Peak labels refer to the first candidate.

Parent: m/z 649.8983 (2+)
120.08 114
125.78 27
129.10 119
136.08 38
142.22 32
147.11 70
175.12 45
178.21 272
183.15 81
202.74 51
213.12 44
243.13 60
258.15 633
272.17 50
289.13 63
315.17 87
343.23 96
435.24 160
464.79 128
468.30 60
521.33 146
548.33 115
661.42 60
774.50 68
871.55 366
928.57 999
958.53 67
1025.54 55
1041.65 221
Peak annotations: y1 147.11, y3 435.24, y4 548.33, y6 774.50, y7 871.55, y8 928.57, y8^2 464.79, y9 1041.65, y9^2 521.33, b3 258.15, y1-18 129.10
Putative peptide: SGLIGPLIIC[Carbamidomethyl]KK
Match probability: 50%
Next best: SGLIGPLLIC[Carbamidomethyl]KK, probability 50%
I/L variants: identical fragment masses.
Precursor neutral mass: 1297.782 Da

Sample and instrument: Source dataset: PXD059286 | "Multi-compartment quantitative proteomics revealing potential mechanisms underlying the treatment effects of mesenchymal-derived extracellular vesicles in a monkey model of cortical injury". Sample origin: Macaca mulatta. Sample details: material: depleted plasma; health: cortical injury of primary motor cortex; time: 14 days after injury (before second infusion). Digestion: trypsin. Acquisition: HCD on Orbitrap Fusion Lumos.